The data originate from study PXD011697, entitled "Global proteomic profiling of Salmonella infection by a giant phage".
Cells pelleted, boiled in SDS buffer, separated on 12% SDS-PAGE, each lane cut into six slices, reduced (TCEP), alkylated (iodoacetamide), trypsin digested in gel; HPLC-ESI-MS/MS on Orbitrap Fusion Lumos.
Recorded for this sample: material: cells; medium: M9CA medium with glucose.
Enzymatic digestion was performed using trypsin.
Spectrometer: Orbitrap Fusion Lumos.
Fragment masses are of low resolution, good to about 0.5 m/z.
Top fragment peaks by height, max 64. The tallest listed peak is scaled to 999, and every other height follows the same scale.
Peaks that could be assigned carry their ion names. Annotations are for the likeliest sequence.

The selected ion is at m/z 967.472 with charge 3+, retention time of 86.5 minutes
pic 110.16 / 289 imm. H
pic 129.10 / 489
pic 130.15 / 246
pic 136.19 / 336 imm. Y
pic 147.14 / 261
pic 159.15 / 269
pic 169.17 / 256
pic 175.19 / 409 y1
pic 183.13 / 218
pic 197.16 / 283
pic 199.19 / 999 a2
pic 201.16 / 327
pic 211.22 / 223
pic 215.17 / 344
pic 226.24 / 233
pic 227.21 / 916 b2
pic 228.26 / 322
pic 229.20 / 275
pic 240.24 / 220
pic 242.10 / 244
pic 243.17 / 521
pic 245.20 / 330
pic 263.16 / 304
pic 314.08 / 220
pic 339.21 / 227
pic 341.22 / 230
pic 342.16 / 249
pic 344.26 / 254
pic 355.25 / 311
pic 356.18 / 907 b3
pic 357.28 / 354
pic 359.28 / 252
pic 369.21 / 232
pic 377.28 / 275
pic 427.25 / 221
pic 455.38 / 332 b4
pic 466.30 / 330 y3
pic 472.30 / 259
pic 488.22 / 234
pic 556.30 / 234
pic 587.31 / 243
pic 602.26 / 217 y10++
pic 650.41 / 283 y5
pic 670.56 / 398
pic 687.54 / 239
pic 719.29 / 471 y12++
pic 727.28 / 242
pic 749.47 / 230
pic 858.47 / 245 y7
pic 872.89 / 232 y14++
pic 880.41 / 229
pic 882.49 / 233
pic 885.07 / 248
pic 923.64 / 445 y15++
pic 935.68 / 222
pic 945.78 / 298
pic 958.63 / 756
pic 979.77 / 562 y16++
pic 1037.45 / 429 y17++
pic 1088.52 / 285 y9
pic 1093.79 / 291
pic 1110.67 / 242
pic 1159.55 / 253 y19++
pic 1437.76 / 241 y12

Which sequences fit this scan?
LLEVQMLDITC(cam)FPHDTEHAALYQR - firm, 99%

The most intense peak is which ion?
m/z 199.19 represents a2, namely the first 2 residues (LL), charge 1+, minus CO.

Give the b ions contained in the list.
b2, b3 and b4.

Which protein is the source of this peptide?
Uncharacterized protein (SPN3US_0106, G5DEJ9), residues 90 to 113.

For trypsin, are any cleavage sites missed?
No missed cleavages.